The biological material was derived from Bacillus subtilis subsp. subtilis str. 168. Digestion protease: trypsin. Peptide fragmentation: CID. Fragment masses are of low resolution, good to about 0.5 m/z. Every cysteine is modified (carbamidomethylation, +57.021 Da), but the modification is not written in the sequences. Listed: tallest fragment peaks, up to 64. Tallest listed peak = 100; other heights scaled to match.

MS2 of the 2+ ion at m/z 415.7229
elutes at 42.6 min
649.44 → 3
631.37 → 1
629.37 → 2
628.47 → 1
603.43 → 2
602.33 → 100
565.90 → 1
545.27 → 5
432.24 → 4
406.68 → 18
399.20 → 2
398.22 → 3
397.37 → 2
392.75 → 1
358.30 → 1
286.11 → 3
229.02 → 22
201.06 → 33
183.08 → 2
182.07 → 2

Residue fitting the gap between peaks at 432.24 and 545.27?
Gap: 113.03 | Match: leucine or isoleucine (L/I) | Residue mass: 113.08

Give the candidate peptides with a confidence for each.
DLGLHIY
Confidence: very strong, 98%

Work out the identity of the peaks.
y1 182.07
a2 201.06
b2 229.02
b3 286.11
b4 399.20
parent-H2O 2+ 406.68
y3 432.24
y4 545.27
y5 602.33
y5 isotope 603.43
b6-H2O 631.37
b6 649.44

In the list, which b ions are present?
b2, b3, b4 and b6.

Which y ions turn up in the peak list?
y1, y3, y4 and y5.

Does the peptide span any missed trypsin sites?
None present.

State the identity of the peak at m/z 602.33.
m/z 602.33, ion y5, the last 5 residues (GLHIY), charge 1+.